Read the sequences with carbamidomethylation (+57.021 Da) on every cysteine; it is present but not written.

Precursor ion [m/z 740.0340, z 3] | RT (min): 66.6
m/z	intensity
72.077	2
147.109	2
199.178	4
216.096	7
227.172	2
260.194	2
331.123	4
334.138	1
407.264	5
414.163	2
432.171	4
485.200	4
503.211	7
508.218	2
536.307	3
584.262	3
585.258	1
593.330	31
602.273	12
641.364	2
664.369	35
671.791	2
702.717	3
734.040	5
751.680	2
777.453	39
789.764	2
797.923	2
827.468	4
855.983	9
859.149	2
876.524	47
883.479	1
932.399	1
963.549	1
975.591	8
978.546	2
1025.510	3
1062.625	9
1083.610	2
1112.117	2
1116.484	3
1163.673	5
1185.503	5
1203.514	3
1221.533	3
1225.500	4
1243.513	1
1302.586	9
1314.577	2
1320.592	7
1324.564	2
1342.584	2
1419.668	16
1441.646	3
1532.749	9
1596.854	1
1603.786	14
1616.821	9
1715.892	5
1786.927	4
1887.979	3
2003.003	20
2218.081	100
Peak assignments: 260.194 is y2, 407.264 is y3, 536.307 is y4, 593.330 is y5, 664.369 is y6, 777.453 is y7, 876.524 is y8, 975.591 is y9, 1062.625 is y10, 1163.673 is y11, 1616.821 is y16, 1715.892 is y17, 1786.927 is y18, 1887.979 is y19, 2003.003 is y20, 216.096 is b2, 331.123 is b3, 432.171 is b4, 503.211 is b5, 602.273 is b6, 1243.513 is b13, 1342.584 is b14, 1441.646 is b15, 414.163 is b4-H2O, 485.200 is b5-H2O, 585.258 is b6-NH3, 1225.500 is b13-H2O, 1324.564 is b14-H2O, 1314.577 is a14, 734.040 is prec-H2O^3+, 2218.081 is prec, 334.138 is int GEF
Leading candidate: SQDTAVGDGTTTSVVLAGEFLK, carrying a sodium ion in place of a proton (+21.982 Da) at an undetermined site 90%
Protein's organism: Cuniculiplasma divulgatum

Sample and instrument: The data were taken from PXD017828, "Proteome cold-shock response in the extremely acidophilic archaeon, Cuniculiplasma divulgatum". Derived from Cuniculiplasma divulgatum. Conditions of this sample: strain: S5 (JCM 30642T); material: cells; medium: modified DSMZ medium 88. Cleaved with trypsin.